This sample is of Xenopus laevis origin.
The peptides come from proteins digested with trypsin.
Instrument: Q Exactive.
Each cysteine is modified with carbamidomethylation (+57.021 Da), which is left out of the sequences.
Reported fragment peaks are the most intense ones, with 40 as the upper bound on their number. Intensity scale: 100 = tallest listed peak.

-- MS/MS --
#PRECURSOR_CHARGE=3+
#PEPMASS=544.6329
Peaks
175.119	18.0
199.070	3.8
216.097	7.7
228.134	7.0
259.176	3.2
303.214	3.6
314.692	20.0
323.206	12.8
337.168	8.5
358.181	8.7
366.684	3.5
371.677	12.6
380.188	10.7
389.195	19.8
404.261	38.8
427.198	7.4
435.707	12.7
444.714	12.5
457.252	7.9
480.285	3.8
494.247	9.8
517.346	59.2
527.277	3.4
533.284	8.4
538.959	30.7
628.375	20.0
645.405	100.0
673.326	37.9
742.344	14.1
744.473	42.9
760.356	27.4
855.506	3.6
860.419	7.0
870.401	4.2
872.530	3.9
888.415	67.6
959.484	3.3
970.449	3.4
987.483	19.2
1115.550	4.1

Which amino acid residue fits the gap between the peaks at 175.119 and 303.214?
Observed difference: 128.095. Matching residue: lysine (K). Residue mass: 128.095.

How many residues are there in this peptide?
Its length is 14 residues.

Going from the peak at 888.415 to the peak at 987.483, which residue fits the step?
A difference of 99.068 is observed; it matches valine (V), residue mass 99.068.

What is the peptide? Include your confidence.
SNRVSESQVQLTKR (0.99)

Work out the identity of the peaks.
175.119 (y1) | 216.097 (int SQ) | 228.134 (int QV) | 259.176 (y4++) | 303.214 (y2) | 314.692 (y5-NH3++) | 323.206 (y5++) | 337.168 (b6++) | 358.181 (b3) | 371.677 (b7-H2O++) | 404.261 (y3) | 435.707 (b8-H2O++) | 444.714 (b8++) | 457.252 (b4) | 480.285 (y8++) | 494.247 (b9++) | 517.346 (y4) | 538.959 (parent-NH3+++) | 628.375 (y5-NH3) | 645.405 (y5) | 673.326 (b6) | 742.344 (b7-H2O) | 744.473 (y6) | 760.356 (b7) | 855.506 (y7-NH3) | 860.419 (a8) | 870.401 (b8-H2O) | 872.530 (y7) | 888.415 (b8) | 959.484 (a9) | 987.483 (b9) | 1115.550 (b10)

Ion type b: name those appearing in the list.
b3, b4, b6, b7, b8, b9 and b10.